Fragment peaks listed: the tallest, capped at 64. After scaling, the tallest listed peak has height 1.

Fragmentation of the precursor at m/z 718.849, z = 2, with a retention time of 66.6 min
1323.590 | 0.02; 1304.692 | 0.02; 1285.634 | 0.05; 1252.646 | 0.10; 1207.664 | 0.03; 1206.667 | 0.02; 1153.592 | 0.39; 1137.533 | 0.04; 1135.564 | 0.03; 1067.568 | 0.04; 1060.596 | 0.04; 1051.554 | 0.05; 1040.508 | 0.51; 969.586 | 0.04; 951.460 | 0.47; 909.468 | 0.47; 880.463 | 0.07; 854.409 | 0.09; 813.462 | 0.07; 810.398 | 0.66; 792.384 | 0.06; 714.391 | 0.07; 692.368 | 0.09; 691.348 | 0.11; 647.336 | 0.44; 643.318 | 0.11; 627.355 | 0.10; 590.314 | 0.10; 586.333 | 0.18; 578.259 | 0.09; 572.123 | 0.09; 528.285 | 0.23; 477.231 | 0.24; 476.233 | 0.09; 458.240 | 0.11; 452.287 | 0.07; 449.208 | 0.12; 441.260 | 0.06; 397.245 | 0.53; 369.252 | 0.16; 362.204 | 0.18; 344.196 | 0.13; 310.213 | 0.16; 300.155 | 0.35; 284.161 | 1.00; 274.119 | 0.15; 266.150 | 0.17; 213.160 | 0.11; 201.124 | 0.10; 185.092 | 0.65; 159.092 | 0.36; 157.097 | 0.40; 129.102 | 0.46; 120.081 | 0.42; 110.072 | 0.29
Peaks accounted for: 129.102 (y1-H2O); 159.092 (imm. W); 201.124 (y2-NH3); 300.155 (b3); 476.233 (y8++); 578.259 (y5); 691.348 (y6); 854.409 (y7); 951.460 (y8); 1137.533 (y9); 1323.590 (y11)
Best hit: LADWPYIEQCAK
Estimated probability: 99%
Formula: C66H97N15O19S; Calculated monoisotopic mass: 1435.6806 Da; Bonds covered: 6 of 11; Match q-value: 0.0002; Protein: tRNA-dihydrouridine(47) synthase [NAD(P)(+)]-like (Dus3l, Q91XI1); Stretches of unproven order: A2-D3, E8-K12

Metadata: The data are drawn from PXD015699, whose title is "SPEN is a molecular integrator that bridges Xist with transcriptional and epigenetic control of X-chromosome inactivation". Species: Mus musculus. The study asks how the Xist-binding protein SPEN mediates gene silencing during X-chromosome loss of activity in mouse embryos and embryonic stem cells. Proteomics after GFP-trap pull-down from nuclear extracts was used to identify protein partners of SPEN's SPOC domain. Sample details: material: nuclear extract; extract: GFP-trap immunoprecipitate. Digestion enzyme: trypsin. Spectra were recorded on Q Exactive HF-X using HCD fragmentation.